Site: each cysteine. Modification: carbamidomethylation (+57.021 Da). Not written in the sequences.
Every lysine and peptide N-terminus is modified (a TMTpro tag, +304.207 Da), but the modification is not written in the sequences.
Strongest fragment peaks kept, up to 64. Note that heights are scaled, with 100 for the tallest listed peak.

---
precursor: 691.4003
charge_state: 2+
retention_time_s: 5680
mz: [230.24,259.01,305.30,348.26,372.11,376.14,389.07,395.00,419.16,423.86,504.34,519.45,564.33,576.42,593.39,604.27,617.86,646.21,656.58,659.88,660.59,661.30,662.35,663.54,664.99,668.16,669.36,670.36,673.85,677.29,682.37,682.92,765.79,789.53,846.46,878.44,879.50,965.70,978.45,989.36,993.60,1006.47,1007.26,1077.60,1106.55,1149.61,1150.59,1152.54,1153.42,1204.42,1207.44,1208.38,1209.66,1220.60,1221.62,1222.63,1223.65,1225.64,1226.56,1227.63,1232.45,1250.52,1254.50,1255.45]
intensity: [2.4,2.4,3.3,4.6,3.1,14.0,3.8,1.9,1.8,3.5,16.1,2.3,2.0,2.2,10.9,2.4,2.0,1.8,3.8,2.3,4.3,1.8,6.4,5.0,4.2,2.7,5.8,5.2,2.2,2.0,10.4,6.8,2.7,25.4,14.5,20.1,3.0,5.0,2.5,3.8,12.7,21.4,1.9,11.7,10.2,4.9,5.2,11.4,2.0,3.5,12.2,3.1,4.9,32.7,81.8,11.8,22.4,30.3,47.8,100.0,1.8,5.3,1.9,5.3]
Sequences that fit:
  AQWVGFITR (prob. 99%)
PTMs: only the fixed ones; Chemical formula: C59[13C]7H101N15[15N]2O15; Calculated monoisotopic mass: 1380.7839 Da; Mass error: +1.6 ppm; Bonds covered: 7 of 8; Protein: Acid ceramidase (Asah1, Q9WV54); Position in protein: 245-253; Specificity: one end was not made by the enzyme; Stretches of unproven order: W3-V4
Peak identities:
- y2-17, 259.01
- a1, 348.26
- y3-17, 372.11
- b1, 376.14
- y3, 389.07
- b2, 504.34
- y5-17, 576.42
- y5, 593.39
- a3, 662.35
- precursor-18^2, 682.37
- b4, 789.53
- b5, 846.46
- y7, 878.44
- y7+i, 879.50
- b6, 993.60
- y8, 1006.47
- b7, 1106.55
- b8, 1207.44
- b8+i, 1208.38

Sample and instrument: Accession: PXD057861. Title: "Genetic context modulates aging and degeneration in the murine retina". Taxonomy: Mus musculus. Cleaved with trypsin. Acquisition details: instrument Orbitrap Eclipse, fragmentation CID. Fragments were measured at unit resolution, so match them within 0.5 m/z.